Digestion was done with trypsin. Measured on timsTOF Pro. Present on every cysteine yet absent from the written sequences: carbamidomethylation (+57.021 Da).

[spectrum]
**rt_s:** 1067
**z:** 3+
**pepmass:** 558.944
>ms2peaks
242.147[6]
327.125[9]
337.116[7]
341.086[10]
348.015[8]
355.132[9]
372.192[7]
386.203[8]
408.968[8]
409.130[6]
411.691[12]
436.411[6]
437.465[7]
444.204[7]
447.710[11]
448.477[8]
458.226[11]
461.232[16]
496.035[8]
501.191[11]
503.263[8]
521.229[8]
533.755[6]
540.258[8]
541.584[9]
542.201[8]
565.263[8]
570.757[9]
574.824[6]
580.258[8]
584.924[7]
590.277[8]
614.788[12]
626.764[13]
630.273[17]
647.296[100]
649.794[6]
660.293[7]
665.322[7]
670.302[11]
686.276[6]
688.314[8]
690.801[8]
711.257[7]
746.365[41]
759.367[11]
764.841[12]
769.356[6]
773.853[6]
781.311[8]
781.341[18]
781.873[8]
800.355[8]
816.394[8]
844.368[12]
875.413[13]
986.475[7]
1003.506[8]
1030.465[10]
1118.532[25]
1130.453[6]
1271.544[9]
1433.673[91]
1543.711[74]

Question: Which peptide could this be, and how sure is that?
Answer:
* IQSEVDKEVGEGEQK (prob. 99%)

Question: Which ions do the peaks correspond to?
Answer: b2 = 242.147 | y3-H2O = 386.203 | y4-NH3 = 444.204 | b4 = 458.226 | y4 = 461.232 | b5-NH3 = 540.258 | y5 = 590.277 | y6-NH3 = 630.273 | y6 = 647.296 | y12-NH3++ = 665.322 | y7 = 746.365 | y8 = 875.413 | y9-NH3 = 986.475 | y9 = 1003.506 | y10 = 1118.532 | y13 = 1433.673 | y14-H2O = 1543.711

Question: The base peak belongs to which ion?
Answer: Peak at m/z 647.296, assigned y6: the last 6 residues (GEGEQK), charge 1+.

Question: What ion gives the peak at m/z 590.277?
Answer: It is y5 at m/z 590.277: the last 5 residues (EGEQK), charge 1+.

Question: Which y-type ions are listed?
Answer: y4, y5, y6, y7, y8, y9, y10 and y13.

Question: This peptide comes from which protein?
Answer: Nuclear autoantigenic sperm protein (histone-binding) (A0A8C1XFT4, Cyprinus carpio), residues 147 to 161; the same sequence is also encoded elsewhere (other genes: 3).